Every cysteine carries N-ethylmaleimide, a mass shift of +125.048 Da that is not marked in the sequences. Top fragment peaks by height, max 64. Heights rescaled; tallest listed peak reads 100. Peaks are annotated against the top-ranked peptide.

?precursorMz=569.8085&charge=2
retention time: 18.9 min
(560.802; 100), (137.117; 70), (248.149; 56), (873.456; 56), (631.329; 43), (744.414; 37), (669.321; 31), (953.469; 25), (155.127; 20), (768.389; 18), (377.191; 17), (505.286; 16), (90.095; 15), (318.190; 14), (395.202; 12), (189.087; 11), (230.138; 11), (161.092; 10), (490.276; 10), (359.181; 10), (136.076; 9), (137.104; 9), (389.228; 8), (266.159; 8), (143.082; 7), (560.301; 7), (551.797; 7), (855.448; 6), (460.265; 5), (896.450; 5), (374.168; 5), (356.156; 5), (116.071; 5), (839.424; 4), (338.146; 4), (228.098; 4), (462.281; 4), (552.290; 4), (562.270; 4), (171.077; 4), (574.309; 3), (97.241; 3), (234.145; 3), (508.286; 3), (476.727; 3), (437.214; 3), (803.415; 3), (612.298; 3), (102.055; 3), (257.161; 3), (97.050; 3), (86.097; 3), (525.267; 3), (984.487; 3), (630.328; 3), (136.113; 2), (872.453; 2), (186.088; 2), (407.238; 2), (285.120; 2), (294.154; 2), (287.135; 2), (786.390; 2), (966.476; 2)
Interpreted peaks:
155.127: y1 +K[+8.0142]
318.190: y2 +Y
389.228: y3 +A
460.265: y4 +A
574.309: y5 +N
631.329: y6 +G
744.414: y7 +L
873.456: y8 +E
505.286: y9 2+ +K[+8.0142]
266.159: b2 +EK[+8.0142]
395.202: b3 +E
508.286: b4 +L
984.487: b9
137.117: y1-H2O
855.448: y8-H2O
248.149: b2-H2O
377.191: b3-H2O
490.276: b4-H2O
803.415: b8-H2O
966.476: b9-H2O
102.055: a1
560.802: p-H2O 2+
143.082: int. AA
186.088: int. NA
86.097: imm L/I
136.076: imm Y
Likeliest peptide: EK[+8.0142]ELGNAAYK[+8.0142], probability 99%
PTMs: a heavy SILAC label on K2 and a heavy SILAC label on K10
Formula: C37[13C]12H79N9[15N]4O17
Monoisotopic mass: 1137.6001 Da
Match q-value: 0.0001
From protein: Stress-induced-phosphoprotein 1 (Stip1, Q9VPN5)
Protein positions: 178-187
Species: Drosophila melanogaster

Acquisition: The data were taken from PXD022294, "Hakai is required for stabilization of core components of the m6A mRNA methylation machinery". Organism: Drosophila melanogaster. Recorded for this sample: strain: S2R+; material: cells; silac mix: Hakai knockdown (heavy) vs lacZ control knockdown (light), forward. Protease: trypsin. The instrument was Q Exactive Plus, and the fragmentation method was HCD.